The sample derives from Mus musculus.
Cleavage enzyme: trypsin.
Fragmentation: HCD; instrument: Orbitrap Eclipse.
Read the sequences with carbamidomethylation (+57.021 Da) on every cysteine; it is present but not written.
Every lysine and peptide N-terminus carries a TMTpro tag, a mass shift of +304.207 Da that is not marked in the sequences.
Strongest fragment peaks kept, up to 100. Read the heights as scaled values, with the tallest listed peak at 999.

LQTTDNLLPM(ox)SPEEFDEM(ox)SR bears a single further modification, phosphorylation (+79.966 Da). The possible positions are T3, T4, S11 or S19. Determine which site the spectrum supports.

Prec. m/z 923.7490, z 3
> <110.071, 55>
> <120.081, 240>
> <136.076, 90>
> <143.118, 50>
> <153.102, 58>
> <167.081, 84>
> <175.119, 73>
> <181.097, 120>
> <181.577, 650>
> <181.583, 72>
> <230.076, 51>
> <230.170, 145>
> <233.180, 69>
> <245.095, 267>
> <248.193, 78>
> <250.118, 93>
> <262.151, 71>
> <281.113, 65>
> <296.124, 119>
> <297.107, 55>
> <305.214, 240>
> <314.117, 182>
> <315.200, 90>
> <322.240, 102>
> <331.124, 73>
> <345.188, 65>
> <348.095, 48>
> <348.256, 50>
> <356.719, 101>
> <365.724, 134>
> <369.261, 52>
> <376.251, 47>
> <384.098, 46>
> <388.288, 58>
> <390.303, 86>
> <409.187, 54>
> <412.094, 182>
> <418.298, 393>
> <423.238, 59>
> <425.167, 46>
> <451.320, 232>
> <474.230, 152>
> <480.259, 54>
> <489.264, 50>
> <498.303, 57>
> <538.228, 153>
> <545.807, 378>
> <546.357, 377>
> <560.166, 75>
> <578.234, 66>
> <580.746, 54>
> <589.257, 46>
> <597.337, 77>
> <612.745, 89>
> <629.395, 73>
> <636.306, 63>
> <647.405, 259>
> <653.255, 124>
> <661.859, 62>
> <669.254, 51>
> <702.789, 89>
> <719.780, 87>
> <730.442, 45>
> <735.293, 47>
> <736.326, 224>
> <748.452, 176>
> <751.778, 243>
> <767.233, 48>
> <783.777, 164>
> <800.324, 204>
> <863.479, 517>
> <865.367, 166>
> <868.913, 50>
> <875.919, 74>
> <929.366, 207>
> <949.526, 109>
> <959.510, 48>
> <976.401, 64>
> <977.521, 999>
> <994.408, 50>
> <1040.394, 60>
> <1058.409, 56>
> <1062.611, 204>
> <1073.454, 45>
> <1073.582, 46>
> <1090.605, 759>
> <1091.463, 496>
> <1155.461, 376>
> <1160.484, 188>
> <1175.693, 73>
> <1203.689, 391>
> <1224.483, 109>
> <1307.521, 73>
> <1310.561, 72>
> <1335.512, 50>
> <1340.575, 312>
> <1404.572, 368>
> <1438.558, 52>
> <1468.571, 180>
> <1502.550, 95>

The residue carrying it is S11: LQTTDNLLPM(ox)S(ph)PEEFDEM(ox)SR. b5 at 863.479, b6 at 977.521 and b7 at 1090.605: consistent with S11, not with T4. Ion evidence (b5 at 863.479, b6 at 977.521 and b7 at 1090.605) fits S11, not T3. Ion(s) y6 at 800.324, y7 at 929.366 and y9 at 1155.461: match for S11, no match for S19.

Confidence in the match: near certain, 99%
Ion assignments: 120.081 is imm F, 175.119 is y1, 230.076 is internal DN, 245.095 is internal PM(ox), 262.151 is y2, 305.214 is tag ion, 331.124 is internal TDN, 345.188 is y3-CH4SO, 390.303 is a1, 409.187 is y3, 412.094 is internal PM(ox)S(ph), 418.298 is b1, 474.230 is y4-CH4SO, 538.228 is y4, 546.357 is b2, 578.234 is y9++, 589.257 is y5-CH4SO, 612.745 is y10-H3PO4++, 629.395 is b3-H2O, 647.405 is b3, 653.255 is y5, 730.442 is b4-H2O, 736.326 is y6-CH4SO, 748.452 is b4, 751.778 is y12-CH4SO++, 767.233 is internal PM(ox)S(ph)PEE, 783.777 is y12++, 800.324 is y6, 863.479 is b5, 865.367 is y7-CH4SO, 929.366 is y7, 949.526 is a6, 959.510 is b6-H2O, 977.521 is b6, 994.408 is y8-CH4SO, 1040.394 is y8-H2O, 1058.409 is y8, 1062.611 is a7, 1073.582 is b7-NH3, 1090.605 is b7, 1091.463 is y9-CH4SO, 1155.461 is y9, 1175.693 is a8, 1203.689 is b8, 1224.483 is y10-H3PO4, 1468.571 is y12-H3PO4, 1502.550 is y12-CH4SO